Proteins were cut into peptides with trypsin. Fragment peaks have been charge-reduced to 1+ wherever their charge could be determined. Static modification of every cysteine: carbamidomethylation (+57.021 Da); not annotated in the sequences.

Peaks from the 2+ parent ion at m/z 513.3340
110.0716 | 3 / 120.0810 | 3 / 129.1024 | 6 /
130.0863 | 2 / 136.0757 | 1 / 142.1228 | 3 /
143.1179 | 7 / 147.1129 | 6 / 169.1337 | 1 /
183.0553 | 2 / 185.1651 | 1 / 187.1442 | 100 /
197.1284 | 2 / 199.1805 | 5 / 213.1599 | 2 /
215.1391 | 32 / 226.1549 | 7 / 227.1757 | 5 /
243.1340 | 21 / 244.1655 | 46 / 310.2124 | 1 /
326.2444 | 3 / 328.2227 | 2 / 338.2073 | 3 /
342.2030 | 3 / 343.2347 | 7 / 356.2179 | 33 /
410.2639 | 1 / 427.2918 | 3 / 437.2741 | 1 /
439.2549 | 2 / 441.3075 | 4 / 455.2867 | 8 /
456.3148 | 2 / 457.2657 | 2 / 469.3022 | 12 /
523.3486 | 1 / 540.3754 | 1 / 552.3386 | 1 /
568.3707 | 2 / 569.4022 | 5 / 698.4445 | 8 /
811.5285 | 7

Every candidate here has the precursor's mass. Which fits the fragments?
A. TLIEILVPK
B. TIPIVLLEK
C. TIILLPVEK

A, TLIEILVPK.

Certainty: confident
Peaks accounted for: 147.11 is y1, 244.17 is y2, 343.23 is y3, 456.31 is y4, 569.40 is y5, 698.44 is y6, 811.53 is y7, 215.14 is b2, 328.22 is b3, 457.27 is b4, 129.10 is y1-H2O, 130.09 is y1-NH3, 226.15 is y2-H2O, 197.13 is b2-H2O, 310.21 is b3-H2O, 439.25 is b4-H2O, 552.34 is b5-H2O, 187.14 is a2, 185.17 is int. LV-CO, 199.18 is int. LI-CO, 213.16 is int. LV, 227.18 is int. LI, 243.13 is int. IE, 326.24 is int. ILV, 338.21 is int. LIE-H2O, 356.22 is int. LIE, 455.29 is int. EILV, 469.30 is int. LIEI